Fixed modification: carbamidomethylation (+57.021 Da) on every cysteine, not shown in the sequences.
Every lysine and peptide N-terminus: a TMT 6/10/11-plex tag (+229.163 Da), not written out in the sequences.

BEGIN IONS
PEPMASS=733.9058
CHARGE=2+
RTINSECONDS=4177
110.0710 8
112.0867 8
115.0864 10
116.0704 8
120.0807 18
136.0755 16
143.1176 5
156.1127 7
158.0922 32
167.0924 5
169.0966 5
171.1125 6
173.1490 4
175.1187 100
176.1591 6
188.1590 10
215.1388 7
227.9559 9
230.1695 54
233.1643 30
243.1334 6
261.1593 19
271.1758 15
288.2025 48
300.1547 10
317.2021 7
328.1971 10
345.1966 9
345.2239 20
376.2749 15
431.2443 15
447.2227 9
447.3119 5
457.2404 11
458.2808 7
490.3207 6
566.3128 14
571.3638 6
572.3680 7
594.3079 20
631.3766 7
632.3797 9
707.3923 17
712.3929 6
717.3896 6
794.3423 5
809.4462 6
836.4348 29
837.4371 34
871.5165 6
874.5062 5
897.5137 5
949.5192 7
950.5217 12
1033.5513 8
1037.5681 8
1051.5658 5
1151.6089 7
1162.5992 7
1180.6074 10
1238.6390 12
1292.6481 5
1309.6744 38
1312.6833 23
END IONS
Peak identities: Imm-R-NH3 112.0867, Imm-Y 136.0755, y1-NH3 158.0922, y1 175.1187, cleaved tag 230.1695, y2-NH3 271.1758, y2 288.2025, b1 317.2021, b2 431.2443, a3 566.3128, b3 594.3079, y5 631.3766, b4 707.3923, b5 836.4348, b6 949.5192
Proposed peptide: SNYLELTELR (prob. 99%)
Modifications: only the fixed ones | Molecular formula: C62[13C]4H108N15[15N]O21 | Monoisotopic mass: 1465.7979 Da | Mass error: -0.6 ppm | Intensity explained: 44% | Protein's organism: Drosophila melanogaster | Precursor neutral mass: 1465.797 Da | Order taken from the database: T7-E8

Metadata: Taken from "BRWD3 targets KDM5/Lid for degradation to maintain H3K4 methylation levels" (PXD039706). Material from Drosophila melanogaster was analysed. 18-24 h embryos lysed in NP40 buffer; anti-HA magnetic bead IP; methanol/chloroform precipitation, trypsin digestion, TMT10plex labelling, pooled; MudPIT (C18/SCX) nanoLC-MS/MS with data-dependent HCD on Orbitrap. Experimental condition: material: embryos; time: 18-24 h after egg laying; extract: anti-HA immunoprecipitation; mixed conditions: BRWD3-HA IP and Oregon-R control IP, 3 replicates each. Protein digestion was performed with trypsin. Acquired on Orbitrap Fusion with HCD.